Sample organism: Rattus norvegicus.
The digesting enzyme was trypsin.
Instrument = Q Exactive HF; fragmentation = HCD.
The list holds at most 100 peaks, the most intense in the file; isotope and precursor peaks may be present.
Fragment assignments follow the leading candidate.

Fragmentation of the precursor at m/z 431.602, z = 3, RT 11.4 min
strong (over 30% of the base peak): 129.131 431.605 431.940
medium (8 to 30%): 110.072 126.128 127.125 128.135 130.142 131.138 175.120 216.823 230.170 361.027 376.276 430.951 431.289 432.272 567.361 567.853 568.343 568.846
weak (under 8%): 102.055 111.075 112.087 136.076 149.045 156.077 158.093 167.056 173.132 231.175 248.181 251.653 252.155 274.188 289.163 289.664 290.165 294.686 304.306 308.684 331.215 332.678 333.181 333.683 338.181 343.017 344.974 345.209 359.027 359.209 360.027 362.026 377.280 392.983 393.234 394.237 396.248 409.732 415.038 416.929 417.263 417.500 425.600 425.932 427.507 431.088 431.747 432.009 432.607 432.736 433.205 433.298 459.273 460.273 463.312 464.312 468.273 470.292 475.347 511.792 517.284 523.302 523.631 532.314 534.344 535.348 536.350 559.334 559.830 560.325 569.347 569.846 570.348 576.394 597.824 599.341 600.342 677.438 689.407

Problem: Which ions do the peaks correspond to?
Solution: 376.28 = y1, 475.35 = y2, 576.39 = y3, 677.44 = y4, 308.68 = b3²⁺, 359.21 = b4²⁺, 409.73 = b5²⁺, 459.27 = b6²⁺, 470.29 = b2-NH3, 599.34 = b3-NH3, 425.60 = prec-H2O³⁺, 425.93 = prec-NH3³⁺, 431.61 = prec³⁺, 102.06 = immonium E, 112.09 = immonium R-NH3, 230.17 = whole tag, 126.13 = tag reporter, 127.13 = tag reporter, 128.14 = tag reporter, 129.13 = tag reporter, 130.14 = tag reporter, 131.14 = tag reporter, 231.18 = whole tag 13C, 377.28 = y1 13C, 431.94 = prec³⁺ 13C, 432.27 = prec³⁺ 13C2, 432.61 = prec³⁺ 13C3, 600.34 = b3-NH3 13C

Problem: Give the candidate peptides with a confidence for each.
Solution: {"(tmt)-RTETTVK(tmt)": "probable"}

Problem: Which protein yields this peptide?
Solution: Catenin delta 1 (Ctnnd1, A0ABK0LIE1), residues 136 to 142.

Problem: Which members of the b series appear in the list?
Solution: b3, b4, b5 and b6.